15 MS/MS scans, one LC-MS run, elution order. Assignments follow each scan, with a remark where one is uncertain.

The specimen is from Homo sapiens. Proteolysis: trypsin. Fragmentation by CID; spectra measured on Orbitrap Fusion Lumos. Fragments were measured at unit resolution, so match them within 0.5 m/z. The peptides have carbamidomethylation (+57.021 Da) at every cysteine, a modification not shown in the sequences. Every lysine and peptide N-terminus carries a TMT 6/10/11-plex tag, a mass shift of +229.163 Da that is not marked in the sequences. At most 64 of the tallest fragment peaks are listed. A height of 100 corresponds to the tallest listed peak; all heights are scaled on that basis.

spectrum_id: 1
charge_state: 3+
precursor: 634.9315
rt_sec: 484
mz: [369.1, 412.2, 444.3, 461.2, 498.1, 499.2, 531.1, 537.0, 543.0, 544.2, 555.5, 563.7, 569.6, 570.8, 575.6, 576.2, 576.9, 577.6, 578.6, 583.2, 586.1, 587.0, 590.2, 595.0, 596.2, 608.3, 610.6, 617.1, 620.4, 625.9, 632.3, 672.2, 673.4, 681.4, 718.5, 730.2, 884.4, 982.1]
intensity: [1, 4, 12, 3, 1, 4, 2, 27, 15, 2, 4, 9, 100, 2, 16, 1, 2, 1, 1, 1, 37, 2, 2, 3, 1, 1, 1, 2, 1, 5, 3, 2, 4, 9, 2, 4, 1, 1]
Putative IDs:
* VDGPRS(ph)PS(ph)YGRS(ph)R (confidence 85%)
* VDGPRS(ph)PS(ph)Y(ph)GRSR (confidence 5%)
Elemental formula: C67[13C]4H119N23[15N]O31P3
Mass error: -3.3 ppm
Intensity explained: 18%
Bonds covered: 3 of 12
Protein's organism: Homo sapiens
Marked peaks, taking the likeliest candidate: b6-H3PO4^2+ at 412.2, b2 at 444.3, y4 at 555.5, y8^2+ at 575.6, b9-H3PO4^2+ at 625.9, y11-H3PO4^2+ at 681.4, y11^2+ at 730.2

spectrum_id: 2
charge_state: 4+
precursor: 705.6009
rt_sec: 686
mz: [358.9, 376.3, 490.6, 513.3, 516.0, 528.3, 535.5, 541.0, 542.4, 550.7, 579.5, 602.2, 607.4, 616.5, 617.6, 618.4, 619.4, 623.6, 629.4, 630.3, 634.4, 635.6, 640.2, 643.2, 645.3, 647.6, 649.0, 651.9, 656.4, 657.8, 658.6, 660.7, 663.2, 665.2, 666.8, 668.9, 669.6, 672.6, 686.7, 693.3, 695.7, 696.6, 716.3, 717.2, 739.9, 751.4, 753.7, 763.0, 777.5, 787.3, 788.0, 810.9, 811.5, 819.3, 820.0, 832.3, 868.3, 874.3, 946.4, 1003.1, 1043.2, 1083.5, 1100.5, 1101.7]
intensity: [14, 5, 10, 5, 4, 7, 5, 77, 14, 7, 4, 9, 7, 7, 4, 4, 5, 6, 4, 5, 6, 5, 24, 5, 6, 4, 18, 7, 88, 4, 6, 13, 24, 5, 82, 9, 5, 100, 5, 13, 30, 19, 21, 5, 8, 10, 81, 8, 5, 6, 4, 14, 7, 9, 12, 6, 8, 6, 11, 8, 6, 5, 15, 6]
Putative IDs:
* QEDTENHPKT(ph)PESAPENK with an M+1 precursor (confidence 99%)
Elemental formula: C108[13C]12H192N28[15N]3O44P
Intensity explained: 30%
Bonds covered: 11 of 17
Protein's organism: Homo sapiens
Marked peaks: y4^2+ at 358.9, y1 at 376.3, b10-H3PO4^3+ or y10-H2O^3+ at 541.0, b7^2+ at 542.4, y8^2+ at 550.7, b3 at 602.2, y3 at 619.4, b12^3+ at 649.0, y13^3+ at 663.2, y4 at 716.3, y4 iso1 at 717.2, y5 at 787.3, b10-H3PO4^2+ or y10-H2O^2+ at 810.9, y10^2+ at 820.0, b5 at 832.3, y11^2+ at 868.3, b6 at 946.4, b14-H3PO4^2+ at 1003.1, y8 at 1100.5, y8 iso1 at 1101.7

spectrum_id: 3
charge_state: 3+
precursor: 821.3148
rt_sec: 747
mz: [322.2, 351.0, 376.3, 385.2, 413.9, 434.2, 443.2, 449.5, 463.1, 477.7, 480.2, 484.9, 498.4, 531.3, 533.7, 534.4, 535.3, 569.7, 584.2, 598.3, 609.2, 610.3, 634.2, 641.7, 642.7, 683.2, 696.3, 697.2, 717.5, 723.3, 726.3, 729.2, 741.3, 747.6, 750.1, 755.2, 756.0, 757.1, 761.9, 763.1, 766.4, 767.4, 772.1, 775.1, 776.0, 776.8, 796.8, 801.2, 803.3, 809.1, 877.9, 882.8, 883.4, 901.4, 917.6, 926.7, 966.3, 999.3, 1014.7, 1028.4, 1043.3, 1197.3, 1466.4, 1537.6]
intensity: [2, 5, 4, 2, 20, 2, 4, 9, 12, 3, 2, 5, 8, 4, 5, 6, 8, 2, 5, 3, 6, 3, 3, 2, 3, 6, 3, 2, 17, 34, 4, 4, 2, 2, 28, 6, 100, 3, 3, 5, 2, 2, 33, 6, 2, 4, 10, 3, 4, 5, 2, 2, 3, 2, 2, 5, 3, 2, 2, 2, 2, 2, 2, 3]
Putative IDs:
* RQEIES(ph)DS(ph)ES(ph)DGELQDR (confidence 95%)
Elemental formula: C85[13C]4H148N26[15N]O48P3
Mass error: -2.5 ppm
Intensity explained: 19%
Bonds covered: 5 of 16
Protein's organism: Homo sapiens
Marked peaks: b5^2+ at 443.2, b6-H3PO4^2+ at 477.7, y4 at 531.3, b7-H3PO4^2+ at 535.3, b7^2+ at 584.2, b9-H3PO4^2+ at 683.2, y6 at 717.5, b9-H2O^2+ at 723.3, y8 at 999.3, y10-H3PO4 at 1197.3

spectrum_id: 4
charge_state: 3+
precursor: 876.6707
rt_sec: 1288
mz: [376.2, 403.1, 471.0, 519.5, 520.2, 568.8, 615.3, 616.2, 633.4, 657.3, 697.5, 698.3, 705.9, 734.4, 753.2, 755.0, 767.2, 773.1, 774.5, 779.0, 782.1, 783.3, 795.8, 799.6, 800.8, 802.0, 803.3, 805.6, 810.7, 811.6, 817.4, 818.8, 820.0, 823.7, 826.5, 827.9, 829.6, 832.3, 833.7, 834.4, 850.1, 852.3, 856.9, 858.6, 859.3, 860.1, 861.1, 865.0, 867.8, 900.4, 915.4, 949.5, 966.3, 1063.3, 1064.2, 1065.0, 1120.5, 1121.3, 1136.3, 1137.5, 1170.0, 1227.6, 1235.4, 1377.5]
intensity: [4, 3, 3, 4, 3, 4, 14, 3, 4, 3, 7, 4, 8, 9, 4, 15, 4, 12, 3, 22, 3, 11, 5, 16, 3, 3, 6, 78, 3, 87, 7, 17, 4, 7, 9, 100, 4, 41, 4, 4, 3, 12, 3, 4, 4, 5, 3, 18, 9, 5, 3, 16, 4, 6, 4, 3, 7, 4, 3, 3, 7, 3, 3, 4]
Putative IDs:
* TEARS(ph)S(ph)DEENGPPSS(ph)PDLDR (confidence 35%)
* T(ph)EARS(ph)SDEENGPPSS(ph)PDLDR (confidence 35%)
* T(ph)EARSS(ph)DEENGPPSS(ph)PDLDR (confidence 25%)
Protein's organism: Homo sapiens
Marked peaks, taking the likeliest candidate: y3 at 403.1, y5 at 615.3, y5 iso1 at 616.2, b10-H3PO4^2+ at 705.9, b11-H3PO4^2+ at 734.4, b10^2+ at 755.0, y6 at 782.1, b11^2+ or b12-H3PO4^2+ at 783.3, a5 at 826.5, b12^2+ at 832.3, y7-NH3 at 852.3, y8-NH3 at 949.5, y8 at 966.3, y10 at 1120.5, b7 at 1136.3, b18^2+ at 1170.0, b19^2+ at 1227.6, b9-NH3 at 1377.5

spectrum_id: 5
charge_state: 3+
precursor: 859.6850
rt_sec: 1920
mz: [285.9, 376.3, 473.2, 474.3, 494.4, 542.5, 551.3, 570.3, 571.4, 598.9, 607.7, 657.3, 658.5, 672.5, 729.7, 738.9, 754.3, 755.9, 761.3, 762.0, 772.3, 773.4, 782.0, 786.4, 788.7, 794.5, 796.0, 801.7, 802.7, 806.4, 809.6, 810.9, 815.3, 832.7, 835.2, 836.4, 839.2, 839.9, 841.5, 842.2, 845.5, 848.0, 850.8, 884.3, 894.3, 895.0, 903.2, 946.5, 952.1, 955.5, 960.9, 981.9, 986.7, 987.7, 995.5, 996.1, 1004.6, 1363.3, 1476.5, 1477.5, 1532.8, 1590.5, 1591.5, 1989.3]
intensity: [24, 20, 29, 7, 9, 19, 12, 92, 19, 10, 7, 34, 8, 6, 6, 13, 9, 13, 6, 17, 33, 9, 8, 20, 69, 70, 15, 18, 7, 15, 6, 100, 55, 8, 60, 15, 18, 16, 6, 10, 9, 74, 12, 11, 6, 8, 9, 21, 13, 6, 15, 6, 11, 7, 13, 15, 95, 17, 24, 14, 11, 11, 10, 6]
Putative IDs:
* SAS(ph)S(ph)DTS(ph)EELNSQDSPPK (confidence 35%)
* SASS(ph)DT(ph)S(ph)EELNSQDSPPK (confidence 15%)
* SAS(ph)SDT(ph)S(ph)EELNSQDSPPK (confidence 15%)
* SAS(ph)S(ph)DT(ph)SEELNSQDSPPK (confidence 10%)
* something unlisted (confidence 25%)
Marked peaks, taking the likeliest candidate: y3^2+ at 285.9, y1 at 376.3, y2 at 473.2, y2 iso1 at 474.3, y7^2+ at 494.4, y8^2+ at 551.3, y3 at 570.3, y3 iso1 at 571.4, y9-H2O^2+ at 598.9, y9^2+ at 607.7, y4 at 657.3, y4 iso1 at 658.5, y10^2+ at 672.5, b10-H2O^2+ at 729.7, b10^2+ at 738.9, y5-H2O at 754.3, y5 at 772.3, y5 iso1 at 773.4, b11^2+ at 796.0, b12^2+ at 839.2, b13-H2O^2+ at 894.3, b13^2+ at 903.2, b15-H3PO4^2+ at 955.5, b14^2+ at 960.9, b15-H2O^2+ at 995.5, b15^2+ at 1004.6, b9 at 1363.3, b10 at 1476.5, b10 iso1 at 1477.5, b11 at 1590.5, b11 iso1 at 1591.5

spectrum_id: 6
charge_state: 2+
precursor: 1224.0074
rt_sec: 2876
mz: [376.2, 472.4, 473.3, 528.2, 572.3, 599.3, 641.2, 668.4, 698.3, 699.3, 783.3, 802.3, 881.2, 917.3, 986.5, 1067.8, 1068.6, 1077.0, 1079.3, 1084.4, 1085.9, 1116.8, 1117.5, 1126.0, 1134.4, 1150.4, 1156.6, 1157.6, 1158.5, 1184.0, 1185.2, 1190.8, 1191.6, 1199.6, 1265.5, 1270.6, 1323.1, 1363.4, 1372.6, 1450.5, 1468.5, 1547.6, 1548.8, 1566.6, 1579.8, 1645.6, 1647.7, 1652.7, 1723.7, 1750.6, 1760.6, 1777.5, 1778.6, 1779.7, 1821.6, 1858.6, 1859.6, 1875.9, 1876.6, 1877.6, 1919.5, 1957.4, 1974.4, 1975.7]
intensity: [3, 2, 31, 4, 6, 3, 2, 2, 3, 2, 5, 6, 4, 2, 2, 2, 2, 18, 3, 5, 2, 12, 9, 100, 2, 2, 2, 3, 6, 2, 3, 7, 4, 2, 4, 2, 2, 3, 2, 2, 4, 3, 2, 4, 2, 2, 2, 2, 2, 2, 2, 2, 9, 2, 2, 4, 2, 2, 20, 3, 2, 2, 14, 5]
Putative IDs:
* NAIAS(ph)DS(ph)EADS(ph)DTEVPK (confidence 98%)
Elemental formula: C86[13C]8H156N21[15N]2O46P3
Mass error: +0.2 ppm
Intensity explained: 40%
Bonds covered: 10 of 16
Protein's organism: Homo sapiens
Marked peaks: y1 at 376.2, y2 at 473.3, b3 at 528.2, y3 at 572.3, b4 at 599.3, b5-H3PO4 at 668.4, b6-H3PO4 at 783.3, y5 at 802.3, b6 at 881.2, y6 at 917.3, y7-H3PO4 at 986.5, b8-H3PO4 at 1079.3, y7 at 1084.4, b9-H3PO4 at 1150.4, y8 at 1199.6, b10-H3PO4 at 1265.5, b10 at 1363.4, y11-H3PO4 at 1468.5, b12-H3PO4 at 1547.6, b12-H3PO4 iso1 at 1548.8, y11 at 1566.6, y13-H3PO4 at 1750.6, b14-H3PO4 at 1777.5, y14-H3PO4 at 1821.6, b14-NH3 at 1858.6, b14-NH3 iso1 at 1859.6, b15-H3PO4 at 1876.6, b15-H3PO4 iso1 at 1877.6, b15 at 1974.4

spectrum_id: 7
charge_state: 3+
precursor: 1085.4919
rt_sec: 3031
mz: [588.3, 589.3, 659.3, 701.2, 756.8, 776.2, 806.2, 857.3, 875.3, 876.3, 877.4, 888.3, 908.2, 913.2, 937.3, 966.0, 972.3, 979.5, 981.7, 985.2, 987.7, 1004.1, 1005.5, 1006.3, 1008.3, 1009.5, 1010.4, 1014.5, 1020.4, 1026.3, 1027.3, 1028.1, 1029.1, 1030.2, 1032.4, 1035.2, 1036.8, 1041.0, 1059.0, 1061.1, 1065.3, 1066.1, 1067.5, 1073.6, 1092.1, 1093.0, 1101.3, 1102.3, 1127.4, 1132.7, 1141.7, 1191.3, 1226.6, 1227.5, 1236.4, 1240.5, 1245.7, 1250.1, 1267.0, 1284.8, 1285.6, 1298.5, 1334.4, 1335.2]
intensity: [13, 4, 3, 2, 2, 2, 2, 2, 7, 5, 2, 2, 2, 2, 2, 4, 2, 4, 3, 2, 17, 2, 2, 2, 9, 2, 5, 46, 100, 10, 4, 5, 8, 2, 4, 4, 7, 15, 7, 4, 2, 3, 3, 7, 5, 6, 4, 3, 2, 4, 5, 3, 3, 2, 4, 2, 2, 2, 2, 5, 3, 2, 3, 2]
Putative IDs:
* GEGDAPFS(ph)EPGTTSTQRPSS(ph)PETATK with an M+1 precursor (confidence 65%)
* GEGDAPFS(ph)EPGTTSTQRPS(ph)SPETATK with an M+1 precursor (confidence 5%)
* something unlisted (confidence 30%)
Marked peaks, taking the likeliest candidate: b4 at 588.3, b4 iso1 at 589.3, b5 at 659.3, b17^2+ at 1014.5, y17^2+ at 1028.1, y9 at 1226.6, y9 iso1 at 1227.5

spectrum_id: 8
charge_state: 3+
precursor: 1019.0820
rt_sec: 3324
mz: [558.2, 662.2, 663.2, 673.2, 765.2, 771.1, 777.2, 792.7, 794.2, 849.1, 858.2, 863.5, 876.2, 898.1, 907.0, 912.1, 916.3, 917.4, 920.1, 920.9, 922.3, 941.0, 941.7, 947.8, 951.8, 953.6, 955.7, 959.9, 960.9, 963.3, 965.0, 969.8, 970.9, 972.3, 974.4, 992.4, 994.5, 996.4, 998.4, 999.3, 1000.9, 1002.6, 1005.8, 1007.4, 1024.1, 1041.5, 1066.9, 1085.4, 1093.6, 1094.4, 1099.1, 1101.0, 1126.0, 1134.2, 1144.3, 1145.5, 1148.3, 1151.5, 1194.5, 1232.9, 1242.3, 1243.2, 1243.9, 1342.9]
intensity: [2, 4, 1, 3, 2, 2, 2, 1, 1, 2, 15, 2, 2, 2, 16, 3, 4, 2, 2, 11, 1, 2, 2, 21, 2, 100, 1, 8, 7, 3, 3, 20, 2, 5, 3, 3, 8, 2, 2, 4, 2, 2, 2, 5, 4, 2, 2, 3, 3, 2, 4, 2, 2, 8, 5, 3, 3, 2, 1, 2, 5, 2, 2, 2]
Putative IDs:
* DS(ph)GSDQDLDGAGVRAS(ph)DLEDEESAAR with an M+1 precursor (confidence 55%)
* DSGS(ph)DQDLDGAGVRAS(ph)DLEDEESAAR with an M+1 precursor (confidence 30%)
Protein's organism: Homo sapiens
Marked peaks, taking the likeliest candidate: y6 at 662.2, y6 iso1 at 663.2, b5-H3PO4 at 673.2, y7 at 777.2, y17-H3PO4^2+ at 858.2, y17^2+ at 907.0, b7-H3PO4 at 916.3, b7-H3PO4 iso1 at 917.4, b17-H3PO4^2+ at 969.8, y21-H3PO4^2+ at 1093.6, b9-H3PO4 at 1144.3, b9-H3PO4 iso1 at 1145.5, b9 at 1242.3, b9 iso1 at 1243.2

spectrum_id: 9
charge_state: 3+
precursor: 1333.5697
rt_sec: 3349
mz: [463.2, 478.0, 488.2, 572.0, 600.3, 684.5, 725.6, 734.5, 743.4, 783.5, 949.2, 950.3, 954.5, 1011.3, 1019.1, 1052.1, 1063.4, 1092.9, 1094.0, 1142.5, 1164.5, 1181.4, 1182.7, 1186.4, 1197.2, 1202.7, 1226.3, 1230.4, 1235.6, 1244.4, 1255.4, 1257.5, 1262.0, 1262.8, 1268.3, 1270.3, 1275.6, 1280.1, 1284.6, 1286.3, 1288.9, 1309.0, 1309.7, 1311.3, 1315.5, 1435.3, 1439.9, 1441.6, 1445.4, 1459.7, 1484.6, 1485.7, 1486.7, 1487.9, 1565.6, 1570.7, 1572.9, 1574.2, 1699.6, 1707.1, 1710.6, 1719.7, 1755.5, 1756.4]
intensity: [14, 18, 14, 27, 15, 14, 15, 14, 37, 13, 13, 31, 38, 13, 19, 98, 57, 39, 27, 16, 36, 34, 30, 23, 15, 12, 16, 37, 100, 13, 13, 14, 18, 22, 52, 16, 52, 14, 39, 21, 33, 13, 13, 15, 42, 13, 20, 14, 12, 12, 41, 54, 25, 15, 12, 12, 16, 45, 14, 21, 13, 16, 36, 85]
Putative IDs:
* EEPVS(ph)EEGEEDEEQEAEEEPMDTSPSGLHSK with an M+1 precursor (confidence 98%)
Elemental formula: C155[13C]8H252N37[15N]2O73PS
Intensity explained: 32%
Bonds covered: 11 of 30
Protein's organism: Homo sapiens
Marked peaks: y2 at 463.2, y7^2+ at 478.0, b2 at 488.2, y9^2+ at 572.0, y3 at 600.3, b4 at 684.5, y12^2+ at 743.4, y7 at 954.5, b15-H2O^2+ at 1019.1, b16^2+ at 1063.4, y9 at 1142.5, y20^2+ at 1230.4, b11-H3PO4 at 1441.6, y24^2+ at 1445.4, y12 at 1485.7, y12 iso1 at 1486.7, b12-H3PO4 at 1570.7, y26^2+ at 1574.2, b13-H3PO4 or b28^2+ at 1699.6, y28^2+ or y29-H3PO4^2+ at 1707.1, y29^2+ at 1755.5

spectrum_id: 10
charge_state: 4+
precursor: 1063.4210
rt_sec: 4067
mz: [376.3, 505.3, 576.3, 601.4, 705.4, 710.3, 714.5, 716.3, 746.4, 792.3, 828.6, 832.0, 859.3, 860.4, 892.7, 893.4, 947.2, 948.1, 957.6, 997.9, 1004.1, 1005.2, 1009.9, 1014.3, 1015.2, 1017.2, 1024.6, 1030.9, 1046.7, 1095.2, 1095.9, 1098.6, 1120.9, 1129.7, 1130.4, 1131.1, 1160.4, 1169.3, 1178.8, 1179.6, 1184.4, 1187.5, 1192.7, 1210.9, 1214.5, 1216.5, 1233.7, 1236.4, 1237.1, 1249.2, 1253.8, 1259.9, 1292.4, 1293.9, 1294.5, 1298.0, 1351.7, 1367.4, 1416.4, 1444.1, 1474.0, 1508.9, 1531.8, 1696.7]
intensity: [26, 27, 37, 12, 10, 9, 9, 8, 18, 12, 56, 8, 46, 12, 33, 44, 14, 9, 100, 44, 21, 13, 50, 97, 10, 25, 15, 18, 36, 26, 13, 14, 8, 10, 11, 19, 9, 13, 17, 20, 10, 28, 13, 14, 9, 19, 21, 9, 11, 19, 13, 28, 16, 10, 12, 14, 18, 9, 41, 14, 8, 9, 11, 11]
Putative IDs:
* MAGQEIPEEGREVEEFS(ph)EDDDEDDS(ph)DDSEAEK with an M+1 precursor (confidence 75%)
* MAGQEIPEEGREVEEFS(ph)EDDDEDDSDDS(ph)EAEK with an M+1 precursor (confidence 20%)
Protein's organism: Homo sapiens
Marked peaks, taking the likeliest candidate: y1 at 376.3, y2 at 505.3, y3 at 576.3, y4 at 705.4, y10^2+ at 710.3, b11^2+ at 714.5, b5 at 746.4, y5 at 792.3, b13^2+ at 828.6, b6 at 859.3, b6 iso1 at 860.4, b14^2+ at 893.4, b15^2+ at 957.6, b16^2+ at 1030.9, y16-H3PO4^2+ at 1046.7, y16^2+ at 1095.2, y18-H3PO4^2+ at 1184.4, b19-H3PO4^2+ at 1187.5, b9 at 1214.5, y18^2+ at 1233.7, b19^2+ at 1236.4, b20^2+ at 1294.5, y19^2+ at 1298.0, b21^2+ at 1351.7, b22-H3PO4^2+ at 1367.4, b22^2+ at 1416.4, b23^2+ at 1474.0

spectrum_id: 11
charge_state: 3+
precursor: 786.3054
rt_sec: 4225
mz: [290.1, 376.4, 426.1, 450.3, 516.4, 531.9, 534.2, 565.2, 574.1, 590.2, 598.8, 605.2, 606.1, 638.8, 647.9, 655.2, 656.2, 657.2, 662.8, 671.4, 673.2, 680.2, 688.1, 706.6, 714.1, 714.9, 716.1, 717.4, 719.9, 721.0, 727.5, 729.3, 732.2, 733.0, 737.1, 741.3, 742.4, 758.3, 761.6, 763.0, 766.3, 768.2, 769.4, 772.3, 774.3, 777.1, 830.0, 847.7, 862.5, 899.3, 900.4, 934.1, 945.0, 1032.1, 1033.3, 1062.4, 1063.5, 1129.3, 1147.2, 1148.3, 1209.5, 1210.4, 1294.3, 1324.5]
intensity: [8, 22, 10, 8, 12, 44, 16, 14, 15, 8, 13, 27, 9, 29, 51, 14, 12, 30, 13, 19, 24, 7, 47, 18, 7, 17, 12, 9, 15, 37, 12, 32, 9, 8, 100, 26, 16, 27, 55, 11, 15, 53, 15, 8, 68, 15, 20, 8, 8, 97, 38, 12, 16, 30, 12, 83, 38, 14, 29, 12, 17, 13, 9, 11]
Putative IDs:
* YYDDIYFDSDS(ph)EDEDR with an M+1 precursor (confidence 90%)
* YYDDIYFDS(ph)DSEDEDR with an M+1 precursor (confidence 10%)
Elemental formula: C96[13C]4H136N20[15N]O43P
Intensity explained: 53%
Bonds covered: 10 of 15
Protein's organism: Homo sapiens
Marked peaks, taking the likeliest candidate: y2 at 290.1, b5^2+ at 450.3, y8^2+ at 516.4, b6^2+ at 531.9, y4 at 534.2, y9^2+ at 574.1, y10-H3PO4^2+ at 598.8, y10^2+ at 647.9, b8^2+ at 662.8, b3 at 671.4, y11-H3PO4^2+ at 680.2, b9^2+ at 706.6, y11^2+ at 729.3, y6-H3PO4 at 732.2, a4 at 758.3, b4-H2O at 768.2, b4-H2O iso1 at 769.4, y6 at 830.0, b11^2+ at 847.7, b12-H3PO4^2+ at 862.5, b5 at 899.3, b5 iso1 at 900.4, y8-H3PO4 at 934.1, y7 at 945.0, y8 at 1032.1, b6 at 1062.4, b6 iso1 at 1063.5, y9 at 1147.2, y9 iso1 at 1148.3, b7 at 1209.5, b7 iso1 at 1210.4, y10 at 1294.3, b8 at 1324.5

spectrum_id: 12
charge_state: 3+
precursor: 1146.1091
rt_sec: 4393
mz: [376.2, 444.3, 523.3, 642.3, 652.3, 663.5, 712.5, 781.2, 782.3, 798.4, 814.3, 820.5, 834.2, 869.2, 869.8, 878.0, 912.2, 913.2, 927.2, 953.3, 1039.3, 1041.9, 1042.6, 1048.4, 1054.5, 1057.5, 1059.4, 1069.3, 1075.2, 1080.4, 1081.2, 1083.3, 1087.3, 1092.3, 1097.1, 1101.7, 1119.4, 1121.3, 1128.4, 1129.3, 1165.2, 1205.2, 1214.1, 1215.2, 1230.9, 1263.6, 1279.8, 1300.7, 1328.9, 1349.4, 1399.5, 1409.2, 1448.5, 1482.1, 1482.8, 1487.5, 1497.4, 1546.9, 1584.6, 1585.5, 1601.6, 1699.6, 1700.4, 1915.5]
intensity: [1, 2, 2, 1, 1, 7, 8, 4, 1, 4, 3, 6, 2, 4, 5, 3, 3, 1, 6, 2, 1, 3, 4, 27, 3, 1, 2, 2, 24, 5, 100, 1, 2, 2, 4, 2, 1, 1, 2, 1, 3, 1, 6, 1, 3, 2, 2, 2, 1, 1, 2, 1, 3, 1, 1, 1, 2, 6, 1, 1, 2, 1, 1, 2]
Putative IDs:
* VDS(ph)EGDFS(ph)ENDDAAGDFRS(ph)GDEEFK (confidence 95%)
Elemental formula: C129[13C]8H203N32[15N]2O63P3
Mass error: -2.7 ppm
Intensity explained: 52%
Bonds covered: 9 of 24
Protein's organism: Homo sapiens
Marked peaks: y2 at 523.3, y9-H3PO4^2+ at 663.5, y11^2+ at 798.4, b6-H3PO4 at 814.3, y13-H3PO4^2+ at 820.5, y12^2+ at 834.2, y13^2+ at 869.8, y14-H3PO4^2+ at 878.0, y14^2+ at 927.2, y16^2+ at 1041.9, b7 at 1059.4, b17^2+ at 1081.2, y17-H2O^2+ at 1097.1, y19-H3PO4^2+ at 1214.1, b21-H3PO4^2+ at 1279.8, y23^2+ at 1497.4, b12-H3PO4 at 1601.6

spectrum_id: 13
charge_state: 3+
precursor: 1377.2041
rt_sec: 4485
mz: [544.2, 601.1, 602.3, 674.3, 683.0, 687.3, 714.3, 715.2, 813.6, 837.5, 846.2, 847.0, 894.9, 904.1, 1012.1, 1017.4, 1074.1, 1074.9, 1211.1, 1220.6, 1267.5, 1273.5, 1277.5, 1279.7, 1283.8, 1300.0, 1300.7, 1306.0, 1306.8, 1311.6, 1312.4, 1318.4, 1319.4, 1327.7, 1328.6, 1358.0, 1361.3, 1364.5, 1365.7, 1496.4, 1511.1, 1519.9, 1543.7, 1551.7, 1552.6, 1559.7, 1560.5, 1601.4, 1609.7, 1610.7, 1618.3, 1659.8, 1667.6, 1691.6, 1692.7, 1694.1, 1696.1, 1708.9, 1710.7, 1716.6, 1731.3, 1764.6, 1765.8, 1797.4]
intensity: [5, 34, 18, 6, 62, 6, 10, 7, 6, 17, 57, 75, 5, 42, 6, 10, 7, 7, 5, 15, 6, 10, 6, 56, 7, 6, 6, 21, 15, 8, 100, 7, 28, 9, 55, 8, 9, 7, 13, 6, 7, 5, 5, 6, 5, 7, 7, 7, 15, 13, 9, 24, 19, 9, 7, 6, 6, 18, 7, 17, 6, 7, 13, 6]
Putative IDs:
* AAGDS(ph)GEDS(ph)DDS(ph)DYENLIDPTEPSNSEYSHSK (confidence 75%)
* AAGDS(ph)GEDS(ph)DDSDY(ph)ENLIDPTEPSNSEYSHSK (confidence 10%)
* something unlisted (confidence 15%)
Marked peaks, taking the likeliest candidate: b4 at 544.2, y10^2+ at 683.0, y4 at 687.3, y14^2+ at 904.1, y16^2+ at 1017.4, y17^2+ at 1074.1, y9 at 1267.5, b11-H3PO4 at 1311.6, y21-H3PO4^2+ at 1312.4, b21^2+ at 1319.4, y21^2+ at 1361.3, y24^2+ at 1559.7, y13 or b13 at 1691.6, b29-H3PO4^2+ at 1716.6, b29^2+ at 1765.8

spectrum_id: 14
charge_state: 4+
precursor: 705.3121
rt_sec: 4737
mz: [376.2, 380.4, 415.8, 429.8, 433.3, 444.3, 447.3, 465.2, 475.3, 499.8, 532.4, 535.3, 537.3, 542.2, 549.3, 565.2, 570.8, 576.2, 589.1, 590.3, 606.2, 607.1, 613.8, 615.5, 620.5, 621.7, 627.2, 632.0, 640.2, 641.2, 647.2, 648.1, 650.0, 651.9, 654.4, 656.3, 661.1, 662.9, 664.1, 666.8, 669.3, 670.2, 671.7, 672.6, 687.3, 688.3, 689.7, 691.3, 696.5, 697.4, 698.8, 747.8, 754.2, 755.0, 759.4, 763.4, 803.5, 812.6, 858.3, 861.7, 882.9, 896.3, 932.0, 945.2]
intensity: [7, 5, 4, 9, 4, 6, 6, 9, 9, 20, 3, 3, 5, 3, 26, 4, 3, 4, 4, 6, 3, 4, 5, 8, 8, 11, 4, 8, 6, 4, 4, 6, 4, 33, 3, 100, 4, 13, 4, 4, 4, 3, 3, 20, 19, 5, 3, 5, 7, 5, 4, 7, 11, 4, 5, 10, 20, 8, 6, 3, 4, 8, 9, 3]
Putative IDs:
* HTFSGVAS(ph)VES(ph)SS(ph)GEAFHVGK (confidence 50%)
* HTFSGVAS(ph)VES(ph)S(ph)SGEAFHVGK (confidence 30%)
* HTFSGVAS(ph)VESS(ph)S(ph)GEAFHVGK (confidence 20%)
Protein's organism: Bos taurus
Marked peaks, taking the likeliest candidate: y1 at 376.2, b6^2+ at 429.8, y2 at 433.3, b7^2+ at 465.2, b8-H3PO4^2+ at 499.8, y3 at 532.4, b10-H3PO4^2+ at 613.8, b10^2+ at 662.9, y4 at 669.3, y16^3+ at 687.3, b5 at 759.4, y12-H2O^2+ at 803.5, y12^2+ at 812.6, b6 at 858.3, y15-H3PO4^2+ at 932.0

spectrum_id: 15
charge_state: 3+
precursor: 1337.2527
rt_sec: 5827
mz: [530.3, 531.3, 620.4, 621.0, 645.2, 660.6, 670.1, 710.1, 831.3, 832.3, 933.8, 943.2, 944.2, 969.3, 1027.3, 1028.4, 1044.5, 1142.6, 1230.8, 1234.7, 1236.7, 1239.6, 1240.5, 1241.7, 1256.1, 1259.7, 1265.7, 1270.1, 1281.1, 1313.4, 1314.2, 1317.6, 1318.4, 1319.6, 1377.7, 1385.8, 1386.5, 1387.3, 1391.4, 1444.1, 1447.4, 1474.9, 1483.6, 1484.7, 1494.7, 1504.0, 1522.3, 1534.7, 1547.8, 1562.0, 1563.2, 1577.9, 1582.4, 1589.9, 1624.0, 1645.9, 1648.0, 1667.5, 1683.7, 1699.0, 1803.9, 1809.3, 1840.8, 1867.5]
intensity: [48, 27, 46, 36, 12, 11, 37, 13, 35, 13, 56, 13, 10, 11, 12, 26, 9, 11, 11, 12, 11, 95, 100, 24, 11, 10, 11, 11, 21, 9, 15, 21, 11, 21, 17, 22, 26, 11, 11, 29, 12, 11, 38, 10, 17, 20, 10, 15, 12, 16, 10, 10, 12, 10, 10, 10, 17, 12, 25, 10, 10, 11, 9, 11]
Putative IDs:
* TDPASLETGQDS(ph)EDDSGEPEDWVPDPVDADPGK with an M+1 precursor (confidence 45%)
* TDPASLETGQDSEDDS(ph)GEPEDWVPDPVDADPGK with an M+1 precursor (confidence 35%)
* TDPASLET(ph)GQDSEDDSGEPEDWVPDPVDADPGK with an M+1 precursor (confidence 5%)
* something unlisted (confidence 15%)
Protein's organism: Homo sapiens
Marked peaks, taking the likeliest candidate: y3 at 530.3, y10^2+ at 620.4, y4 at 645.2, y11^2+ at 670.1, y6 at 831.3, y6 iso1 at 832.3, y15^2+ at 933.8, b7 at 943.2, b7 iso1 at 944.2, y8 at 1027.3, b8 at 1044.5, y9 at 1142.6, y10 at 1239.6, y21-H2O^2+ at 1240.5, b23^2+ at 1385.8